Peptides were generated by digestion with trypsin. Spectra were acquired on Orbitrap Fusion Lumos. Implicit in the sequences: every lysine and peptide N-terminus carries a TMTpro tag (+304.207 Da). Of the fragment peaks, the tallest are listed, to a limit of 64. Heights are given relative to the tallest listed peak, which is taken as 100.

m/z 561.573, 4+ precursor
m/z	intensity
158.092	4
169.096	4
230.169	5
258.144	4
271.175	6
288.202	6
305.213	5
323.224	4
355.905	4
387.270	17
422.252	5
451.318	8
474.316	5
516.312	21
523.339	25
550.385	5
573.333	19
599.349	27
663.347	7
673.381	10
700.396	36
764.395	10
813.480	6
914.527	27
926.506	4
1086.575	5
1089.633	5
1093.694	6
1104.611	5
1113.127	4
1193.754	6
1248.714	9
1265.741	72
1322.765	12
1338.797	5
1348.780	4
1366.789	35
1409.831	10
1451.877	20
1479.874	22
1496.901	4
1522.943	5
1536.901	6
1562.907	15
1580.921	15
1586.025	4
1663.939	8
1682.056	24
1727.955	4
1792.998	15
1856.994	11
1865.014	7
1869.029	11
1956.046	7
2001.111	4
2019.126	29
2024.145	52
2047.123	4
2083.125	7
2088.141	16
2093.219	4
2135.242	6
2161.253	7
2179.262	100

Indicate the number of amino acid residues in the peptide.
14 residues long.

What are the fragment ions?
1265.741 b(6), 700.396 y(6)-CH4SO, 1366.789 b(7), 914.527 y(8)-CH4SO, 599.349 y(5)-CH4SO, 1479.874 b(8), 516.312 y(4), 1451.877 a(8), 387.270 y(3), 1792.998 b(11)-CH4SO, 1580.921 b(9), 1562.907 b(9)-H2O, 1856.994 b(11), 764.395 y(6), 1248.714 b(6)-NH3, 663.347 y(5), 288.202 y(2), 1093.694 b(4), 813.480 y(7)-CH4SO, 271.175 y(2)-NH3, 305.213 intact tag, 1338.797 a(7), 474.316 b(3)-NH3++, 1086.575 y(10)-CH4SO, 158.092 y(1)-NH3, 1348.780 b(7)-H2O, 1727.955 b(10)

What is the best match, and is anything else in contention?
RKAEGDTLTM(ox)EVLR
Match probability: 99%

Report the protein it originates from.
Solute carrier family 22 member 12 (Slc22a12, Q8CFZ5), residues 308 to 321.

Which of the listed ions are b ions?
b4, b6, b7, b8, b9, b10 and b11.

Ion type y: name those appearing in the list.
y2, y3, y4, y5 and y6.